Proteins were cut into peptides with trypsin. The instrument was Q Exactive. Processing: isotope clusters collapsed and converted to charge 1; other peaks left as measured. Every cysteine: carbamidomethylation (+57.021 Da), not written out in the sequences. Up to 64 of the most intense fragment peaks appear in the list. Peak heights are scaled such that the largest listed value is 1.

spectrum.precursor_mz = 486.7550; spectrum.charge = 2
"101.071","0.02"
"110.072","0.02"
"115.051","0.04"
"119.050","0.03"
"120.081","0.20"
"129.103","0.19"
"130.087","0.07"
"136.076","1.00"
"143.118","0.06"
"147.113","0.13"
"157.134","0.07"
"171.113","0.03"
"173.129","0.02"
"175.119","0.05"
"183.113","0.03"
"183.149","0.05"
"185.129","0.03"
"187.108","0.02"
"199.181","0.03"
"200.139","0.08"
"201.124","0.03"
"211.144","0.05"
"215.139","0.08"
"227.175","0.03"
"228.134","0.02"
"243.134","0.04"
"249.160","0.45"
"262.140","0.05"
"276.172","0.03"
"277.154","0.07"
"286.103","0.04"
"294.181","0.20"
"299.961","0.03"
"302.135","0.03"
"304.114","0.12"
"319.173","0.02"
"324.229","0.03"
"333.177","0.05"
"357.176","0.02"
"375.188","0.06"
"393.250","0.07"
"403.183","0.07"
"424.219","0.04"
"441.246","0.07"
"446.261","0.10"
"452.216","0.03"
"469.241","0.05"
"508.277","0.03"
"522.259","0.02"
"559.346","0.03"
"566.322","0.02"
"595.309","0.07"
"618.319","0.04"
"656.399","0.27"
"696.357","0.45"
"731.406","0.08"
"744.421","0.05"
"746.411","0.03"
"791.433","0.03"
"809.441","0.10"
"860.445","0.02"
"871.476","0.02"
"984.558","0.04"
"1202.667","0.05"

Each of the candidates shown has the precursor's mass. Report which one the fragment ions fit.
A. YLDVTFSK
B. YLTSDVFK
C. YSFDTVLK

(B)
Number of matched b and y ions: 4 for A, 8 for B and 2 for C.

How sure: high
Fragment annotation: 120.081 -> immonium F | 129.103 -> y1-H2O | 130.087 -> y1-NH3 | 136.076 -> immonium Y | 147.113 -> y1 | 215.139 -> internal LT | 249.160 -> a2 | 276.172 -> y2-H2O | 277.154 -> b2 | 286.103 -> internal TSD-H2O | 294.181 -> y2 | 302.135 -> internal SDV | 304.114 -> internal TSD | 393.250 -> y3 | 403.183 -> internal TSDV | 508.277 -> y4 | 595.309 -> y5 | 696.357 -> y6 | 791.433 -> y7-H2O | 809.441 -> y7